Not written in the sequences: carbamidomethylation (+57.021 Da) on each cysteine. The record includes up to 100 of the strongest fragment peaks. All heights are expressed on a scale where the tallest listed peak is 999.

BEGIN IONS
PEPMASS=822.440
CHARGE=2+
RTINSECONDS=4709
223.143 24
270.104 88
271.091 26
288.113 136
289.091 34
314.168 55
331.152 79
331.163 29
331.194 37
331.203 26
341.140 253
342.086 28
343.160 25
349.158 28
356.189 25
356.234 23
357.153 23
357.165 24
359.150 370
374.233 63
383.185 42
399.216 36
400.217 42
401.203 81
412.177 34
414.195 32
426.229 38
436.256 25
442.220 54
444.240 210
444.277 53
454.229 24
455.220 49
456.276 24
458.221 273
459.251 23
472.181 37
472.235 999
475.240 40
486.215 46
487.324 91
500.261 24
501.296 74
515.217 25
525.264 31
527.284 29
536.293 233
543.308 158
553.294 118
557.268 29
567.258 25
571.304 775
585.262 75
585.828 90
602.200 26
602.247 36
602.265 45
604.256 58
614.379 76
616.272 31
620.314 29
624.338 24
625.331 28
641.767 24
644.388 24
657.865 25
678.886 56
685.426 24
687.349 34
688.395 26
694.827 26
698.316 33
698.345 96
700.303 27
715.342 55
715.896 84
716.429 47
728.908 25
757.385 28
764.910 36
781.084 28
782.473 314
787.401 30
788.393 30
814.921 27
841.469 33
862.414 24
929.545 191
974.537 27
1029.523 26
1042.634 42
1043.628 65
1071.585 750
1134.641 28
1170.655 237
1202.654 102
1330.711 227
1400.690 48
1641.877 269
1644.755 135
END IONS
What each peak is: 444.277 y(4) | 501.296 y(5) +G | 614.379 y(6) +L | 685.426 y(7) +A | 782.473 y(8) +P | 929.545 y(9) +F | 1042.634 y(10) +I | 1202.654 y(11) +C | 1330.711 y(12) +Q | 314.168 b(3) +VDV | 602.265 b(5) +QC | 715.342 b(6) +I | 862.414 b(7) +F | 456.276 y(9)-H2O^2+ | 698.316 b(6)-NH3 | 687.349 a(6)
What it could be:
1) VDVQCIFPALGPLSK, 90%
PTMs: only the fixed ones | Formula: C75H122N18O21S | Monoisotopic mass: 1642.8753 Da | Matched intensity: 15% | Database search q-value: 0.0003 | Measured neutral mass: 1642.865 Da | Peptide ends: one end was not made by the enzyme | Residues whose order the peaks leave open: V1-V3, P12-K15

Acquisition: The enzyme used for digestion was trypsin.